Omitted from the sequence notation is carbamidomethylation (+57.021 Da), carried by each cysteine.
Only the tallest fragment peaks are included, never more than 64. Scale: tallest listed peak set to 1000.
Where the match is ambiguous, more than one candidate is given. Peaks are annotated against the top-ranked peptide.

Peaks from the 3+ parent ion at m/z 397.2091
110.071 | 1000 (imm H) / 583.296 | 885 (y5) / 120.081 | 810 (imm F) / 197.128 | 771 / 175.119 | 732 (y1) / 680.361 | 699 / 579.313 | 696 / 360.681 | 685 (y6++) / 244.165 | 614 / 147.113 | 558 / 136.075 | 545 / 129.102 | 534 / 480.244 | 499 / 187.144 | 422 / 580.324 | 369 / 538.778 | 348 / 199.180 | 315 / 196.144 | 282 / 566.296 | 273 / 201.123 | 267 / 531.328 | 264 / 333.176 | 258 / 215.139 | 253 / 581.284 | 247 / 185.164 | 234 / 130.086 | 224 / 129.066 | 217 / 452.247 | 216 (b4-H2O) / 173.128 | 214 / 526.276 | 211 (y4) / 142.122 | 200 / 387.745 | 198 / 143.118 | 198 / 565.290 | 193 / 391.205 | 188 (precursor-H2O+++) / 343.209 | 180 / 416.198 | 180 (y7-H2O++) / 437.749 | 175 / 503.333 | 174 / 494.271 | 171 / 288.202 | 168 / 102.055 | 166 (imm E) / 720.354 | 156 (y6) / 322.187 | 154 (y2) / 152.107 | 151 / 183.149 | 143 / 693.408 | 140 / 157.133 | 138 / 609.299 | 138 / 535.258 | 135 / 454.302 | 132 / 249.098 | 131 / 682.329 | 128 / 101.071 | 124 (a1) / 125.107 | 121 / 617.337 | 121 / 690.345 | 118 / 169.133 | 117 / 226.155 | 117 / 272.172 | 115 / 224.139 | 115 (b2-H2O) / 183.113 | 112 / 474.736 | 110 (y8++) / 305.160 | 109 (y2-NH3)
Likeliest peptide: QIVEHGGFFR
Certainty: near certain
Alternatives: none found
Modified residues: none
Monoisotopic mass: 1188.6040 Da
Mass error: +1.2 ppm
Backbone bonds with an ion: 6 of 9
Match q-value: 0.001
From protein: Dynein heavy chain, cytoplasmic (LOC116299720, A0A6P8I8B9)
Precursor neutral mass: 1188.605 Da
Residues the ladder does not order: Q1-I2, V3-E4, G7-F8

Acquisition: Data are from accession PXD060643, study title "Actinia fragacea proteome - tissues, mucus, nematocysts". Taxonomy: Actinia fragacea. Recorded for this sample: material: nematocysts; extract: SDT buffer protein extract, trypsin digest. Protease: trypsin. The instrument used was Q Exactive HF.